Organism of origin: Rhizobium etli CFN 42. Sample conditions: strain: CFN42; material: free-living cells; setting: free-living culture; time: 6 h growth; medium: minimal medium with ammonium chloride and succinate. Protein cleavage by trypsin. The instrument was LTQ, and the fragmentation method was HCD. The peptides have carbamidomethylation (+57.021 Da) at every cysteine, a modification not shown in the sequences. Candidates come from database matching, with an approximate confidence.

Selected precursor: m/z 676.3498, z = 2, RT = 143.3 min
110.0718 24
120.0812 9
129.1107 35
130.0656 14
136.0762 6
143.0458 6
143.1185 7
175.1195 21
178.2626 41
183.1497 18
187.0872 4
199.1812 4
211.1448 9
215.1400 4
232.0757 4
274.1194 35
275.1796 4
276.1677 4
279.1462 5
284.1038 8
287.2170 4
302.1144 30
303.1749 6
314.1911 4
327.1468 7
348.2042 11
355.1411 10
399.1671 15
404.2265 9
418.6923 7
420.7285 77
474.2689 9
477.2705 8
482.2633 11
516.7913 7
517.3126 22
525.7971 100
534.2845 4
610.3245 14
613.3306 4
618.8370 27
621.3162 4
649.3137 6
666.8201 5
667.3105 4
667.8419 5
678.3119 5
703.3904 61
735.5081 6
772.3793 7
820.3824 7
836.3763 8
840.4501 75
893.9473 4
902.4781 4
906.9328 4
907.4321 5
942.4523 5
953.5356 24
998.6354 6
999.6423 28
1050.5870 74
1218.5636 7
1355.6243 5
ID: DWPIHWLQTR
Assignment confidence: 0.99
Monoisotopic mass: 1350.6833 Da | Matched intensity: 69% | Bonds covered: 9 of 9 | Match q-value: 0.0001 | Measured neutral mass: 1350.685 Da | Residues whose order the peaks leave open: none
Fragment matches: 110.0718 (imm(H)); 175.1195 (y(1)); 183.1497 (internal PI-CO); 211.1448 (internal PI); 274.1194 (a(2)); 276.1677 (y(2)); 284.1038 (b(2)-H2O); 302.1144 (b(2)); 348.2042 (internal PIH); 399.1671 (b(3)); 404.2265 (y(3)); 420.7285 (y(6)++); 477.2705 (y(7)++); 516.7913 (y(8)-H2O++); 517.3126 (y(4)); 525.7971 (y(8)++); 534.2845 (internal WPIH); 610.3245 (y(9)-NH3++); 618.8370 (y(9)++); 621.3162 (a(5)); 649.3137 (b(5)); 667.8419 (p-NH3++); 703.3904 (y(5)); 840.4501 (y(6)); 953.5356 (y(7)); 1050.5870 (y(8))